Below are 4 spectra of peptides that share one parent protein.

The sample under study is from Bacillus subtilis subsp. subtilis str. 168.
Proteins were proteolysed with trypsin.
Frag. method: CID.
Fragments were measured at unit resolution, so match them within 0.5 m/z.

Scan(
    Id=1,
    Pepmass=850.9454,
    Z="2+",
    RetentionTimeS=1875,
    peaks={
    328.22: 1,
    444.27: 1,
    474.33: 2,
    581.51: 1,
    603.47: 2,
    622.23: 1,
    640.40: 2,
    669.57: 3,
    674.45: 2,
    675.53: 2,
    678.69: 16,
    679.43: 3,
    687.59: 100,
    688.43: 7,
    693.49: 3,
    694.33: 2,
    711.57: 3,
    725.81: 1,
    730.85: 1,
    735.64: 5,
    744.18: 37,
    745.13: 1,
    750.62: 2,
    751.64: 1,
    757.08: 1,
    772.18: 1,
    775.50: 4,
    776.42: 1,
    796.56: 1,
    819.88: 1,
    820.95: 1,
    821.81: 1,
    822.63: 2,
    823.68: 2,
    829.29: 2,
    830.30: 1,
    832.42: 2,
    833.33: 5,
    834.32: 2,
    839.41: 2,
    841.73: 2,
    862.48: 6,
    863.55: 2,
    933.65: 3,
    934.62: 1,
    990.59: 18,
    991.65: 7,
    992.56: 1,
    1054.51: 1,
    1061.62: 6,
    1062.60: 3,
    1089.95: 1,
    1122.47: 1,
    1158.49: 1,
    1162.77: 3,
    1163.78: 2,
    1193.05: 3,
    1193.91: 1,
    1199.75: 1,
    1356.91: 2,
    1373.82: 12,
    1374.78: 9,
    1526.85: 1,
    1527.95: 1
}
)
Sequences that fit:
1. TLLPNTAGASTAEEAVR	secure, 99%
Labelled peaks: 640.40 (b6); 678.69 (y14-H2O^2+); 687.59 (y14^2+); 693.49 (b7-H2O); 711.57 (b7); 744.18 (y15^2+); 775.50 (y7); 776.42 (y7 13C); 839.41 (b9); 862.48 (y8); 863.55 (y8 13C); 933.65 (y9); 934.62 (y9 13C); 990.59 (y10); 991.65 (y10 13C); 1061.62 (y11); 1062.60 (y11 13C); 1162.77 (y12); 1163.78 (y12 13C); 1373.82 (y14); 1374.78 (y14 13C)

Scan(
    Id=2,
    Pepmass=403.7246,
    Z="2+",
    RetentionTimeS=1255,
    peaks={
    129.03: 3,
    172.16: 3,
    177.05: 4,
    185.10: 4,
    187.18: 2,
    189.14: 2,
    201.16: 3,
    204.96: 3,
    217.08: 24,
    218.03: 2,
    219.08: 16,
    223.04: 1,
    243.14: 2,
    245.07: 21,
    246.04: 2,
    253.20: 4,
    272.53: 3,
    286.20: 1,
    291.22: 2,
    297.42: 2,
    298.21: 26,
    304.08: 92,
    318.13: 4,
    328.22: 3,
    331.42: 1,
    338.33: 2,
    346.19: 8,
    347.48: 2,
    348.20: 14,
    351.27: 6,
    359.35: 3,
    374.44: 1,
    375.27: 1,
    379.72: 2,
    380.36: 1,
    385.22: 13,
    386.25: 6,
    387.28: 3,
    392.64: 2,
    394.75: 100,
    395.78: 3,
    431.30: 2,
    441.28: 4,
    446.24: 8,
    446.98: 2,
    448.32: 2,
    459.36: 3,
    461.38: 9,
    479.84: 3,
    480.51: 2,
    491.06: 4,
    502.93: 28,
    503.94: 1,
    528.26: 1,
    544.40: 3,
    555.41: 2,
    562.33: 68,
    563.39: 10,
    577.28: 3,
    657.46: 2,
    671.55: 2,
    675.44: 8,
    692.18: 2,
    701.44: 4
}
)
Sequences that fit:
1. MLTIGGKS	secure, 99%
Labelled peaks: 217.08 (a2 or y2-NH3); 245.07 (b2); 291.22 (y3); 318.13 (a3); 328.22 (b3-H2O); 346.19 (b3); 348.20 (y4); 394.75 (precursor-H2O^2+); 441.28 (b4-H2O); 459.36 (b4); 461.38 (y5); 544.40 (y6-H2O); 562.33 (y6); 563.39 (y6 13C); 675.44 (y7); 701.44 (b7)

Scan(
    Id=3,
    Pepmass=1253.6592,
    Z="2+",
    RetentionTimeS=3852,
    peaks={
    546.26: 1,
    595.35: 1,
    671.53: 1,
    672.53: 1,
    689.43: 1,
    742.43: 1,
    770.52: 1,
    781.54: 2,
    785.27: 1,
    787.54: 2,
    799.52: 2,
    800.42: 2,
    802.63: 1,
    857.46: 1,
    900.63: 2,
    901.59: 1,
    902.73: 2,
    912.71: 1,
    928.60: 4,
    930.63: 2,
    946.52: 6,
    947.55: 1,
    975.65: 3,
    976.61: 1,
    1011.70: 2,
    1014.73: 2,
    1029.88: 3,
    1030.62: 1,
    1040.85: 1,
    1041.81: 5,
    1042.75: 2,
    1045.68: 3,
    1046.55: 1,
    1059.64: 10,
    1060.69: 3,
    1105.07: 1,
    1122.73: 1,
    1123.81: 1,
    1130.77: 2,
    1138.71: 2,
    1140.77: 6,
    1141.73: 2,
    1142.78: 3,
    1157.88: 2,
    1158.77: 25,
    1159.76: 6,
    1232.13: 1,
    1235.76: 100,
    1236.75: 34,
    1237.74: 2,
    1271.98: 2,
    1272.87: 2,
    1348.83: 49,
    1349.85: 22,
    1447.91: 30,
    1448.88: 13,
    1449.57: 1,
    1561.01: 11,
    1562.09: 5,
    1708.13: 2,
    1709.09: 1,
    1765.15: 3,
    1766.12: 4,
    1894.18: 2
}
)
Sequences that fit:
1. EQLLEEGFIVLPYTSDDVVLAR	secure, 99%
Labelled peaks: 672.53 (y6); 781.54 (b7-H2O); 787.54 (y7); 928.60 (b8-H2O); 946.52 (b8); 947.55 (b8 13C); 975.65 (y9); 976.61 (y9 13C); 1041.81 (b9-H2O); 1059.64 (b9); 1060.69 (b9 13C); 1138.71 (y10); 1140.77 (b10-H2O); 1158.77 (b10); 1159.76 (b10 13C); 1235.76 (y11); 1236.75 (y11 13C); 1348.83 (y12); 1349.85 (y12 13C); 1447.91 (y13); 1448.88 (y13 13C); 1561.01 (y14); 1562.09 (y14 13C); 1765.15 (y16); 1766.12 (y16 13C)

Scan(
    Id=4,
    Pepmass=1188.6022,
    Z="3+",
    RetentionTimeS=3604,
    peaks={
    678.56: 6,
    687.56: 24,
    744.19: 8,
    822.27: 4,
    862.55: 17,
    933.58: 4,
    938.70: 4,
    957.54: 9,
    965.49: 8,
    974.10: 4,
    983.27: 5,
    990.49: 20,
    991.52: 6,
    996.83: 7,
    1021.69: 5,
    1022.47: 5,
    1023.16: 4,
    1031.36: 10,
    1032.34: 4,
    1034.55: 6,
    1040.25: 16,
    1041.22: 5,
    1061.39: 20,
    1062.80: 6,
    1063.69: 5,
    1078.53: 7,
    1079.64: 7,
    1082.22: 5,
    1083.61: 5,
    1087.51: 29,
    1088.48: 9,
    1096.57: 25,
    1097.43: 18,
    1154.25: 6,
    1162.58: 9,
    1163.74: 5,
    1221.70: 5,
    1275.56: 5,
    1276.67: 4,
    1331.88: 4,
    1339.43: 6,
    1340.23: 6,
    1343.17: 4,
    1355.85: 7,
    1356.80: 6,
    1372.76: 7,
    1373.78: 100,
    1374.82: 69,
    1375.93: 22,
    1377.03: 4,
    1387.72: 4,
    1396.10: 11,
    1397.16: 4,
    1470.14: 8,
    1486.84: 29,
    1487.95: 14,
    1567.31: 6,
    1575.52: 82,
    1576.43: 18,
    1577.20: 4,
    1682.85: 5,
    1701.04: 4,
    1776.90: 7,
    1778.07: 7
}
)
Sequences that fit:
1. EASQPNFLEQLDLSKYTLLPNTAGASTAEEAVR	secure, 99%
Labelled peaks: 687.56 (y14^2+); 744.19 (y15^2+); 862.55 (y8); 933.58 (y9); 983.27 (b17^2+); 990.49 (y10); 991.52 (y10 13C); 996.83 (y19^2+); 1040.25 (y20^2+); 1061.39 (y11); 1154.25 (y22^2+); 1162.58 (y12); 1163.74 (y12 13C); 1339.43 (y25^2+); 1372.76 (b12); 1373.78 (y14); 1374.82 (y14 13C); 1396.10 (y26^2+); 1486.84 (y15); 1487.95 (y15 13C)

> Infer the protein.
Thiazole synthase (thiG, O31618).

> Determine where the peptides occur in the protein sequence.
MLTIGGKS (3-10), EASQPNFLEQLDLSKYTLLPNTAGASTAEEAVR (51-83), TLLPNTAGASTAEEAVR (67-83), EQLLEEGFIVLPYTSDDVVLAR (120-141).

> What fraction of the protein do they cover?
Together they cover 63 out of 256 residues (25%).